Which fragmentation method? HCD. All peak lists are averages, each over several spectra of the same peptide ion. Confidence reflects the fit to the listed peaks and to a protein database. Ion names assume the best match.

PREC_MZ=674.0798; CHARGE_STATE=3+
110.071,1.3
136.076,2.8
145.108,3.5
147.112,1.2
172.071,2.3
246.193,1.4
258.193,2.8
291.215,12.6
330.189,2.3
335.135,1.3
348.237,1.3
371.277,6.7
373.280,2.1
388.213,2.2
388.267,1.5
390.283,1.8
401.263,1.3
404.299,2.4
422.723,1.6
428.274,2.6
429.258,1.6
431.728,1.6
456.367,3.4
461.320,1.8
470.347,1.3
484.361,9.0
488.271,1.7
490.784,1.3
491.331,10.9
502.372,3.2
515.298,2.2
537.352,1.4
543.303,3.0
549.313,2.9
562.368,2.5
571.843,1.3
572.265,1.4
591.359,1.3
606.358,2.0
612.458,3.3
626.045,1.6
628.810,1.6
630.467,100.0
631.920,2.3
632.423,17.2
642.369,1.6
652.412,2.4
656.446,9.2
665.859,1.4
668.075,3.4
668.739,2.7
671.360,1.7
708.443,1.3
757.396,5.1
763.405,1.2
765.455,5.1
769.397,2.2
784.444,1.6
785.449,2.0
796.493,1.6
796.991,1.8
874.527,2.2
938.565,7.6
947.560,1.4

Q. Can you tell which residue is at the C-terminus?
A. Lysine, K.

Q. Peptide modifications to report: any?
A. Yes. Modification(s): an iTRAQ 4-plex tag on the N-terminus, an iTRAQ 4-plex tag on K8, an iTRAQ 4-plex tag on K10 and an iTRAQ 4-plex tag on K14.

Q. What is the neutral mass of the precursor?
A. A neutral mass of 2019.218 Da follows from (m/z − 1.00728) × 3.

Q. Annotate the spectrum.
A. 291.215 [y1 +K[iTRAQ4plex]] | 404.299 [y2 +I] | 491.331 [y3 +S] | 606.358 [y4 +D] | 632.423 [y7(2+) +K[iTRAQ4plex]IK[iTRAQ4plex]] | 796.493 [y10(2+) +NVD] | 330.189 [b3 +[iTRAQ4plex]-GAG] | 429.258 [b4 +V] | 543.303 [b5 +N] | 642.369 [b6 +V] | 757.396 [b7 +D] | 515.298 [b8(2+) +K[iTRAQ4plex]] | 571.843 [b9(2+) +I] | 765.455 [b11(2+) +K[iTRAQ4plex]D] | 401.263 [a4] | 668.075 [precursor-18(3+)] | 145.108 [intact tag] | 796.991 [y10(2+) M+1]

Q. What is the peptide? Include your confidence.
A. [iTRAQ4plex]-GAGVNVDK[iTRAQ4plex]IK[iTRAQ4plex]DSIK[iTRAQ4plex]
Certainty: very high

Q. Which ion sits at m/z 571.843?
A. The peak at m/z 571.843 is assigned to b9(2+), which represents the first 9 residues (GAGVNVDKI), charge 2+.

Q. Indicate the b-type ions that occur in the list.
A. b3, b4, b5, b6, b7, b8, b9 and b11.

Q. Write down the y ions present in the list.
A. y1, y2, y3, y4, y7 and y10.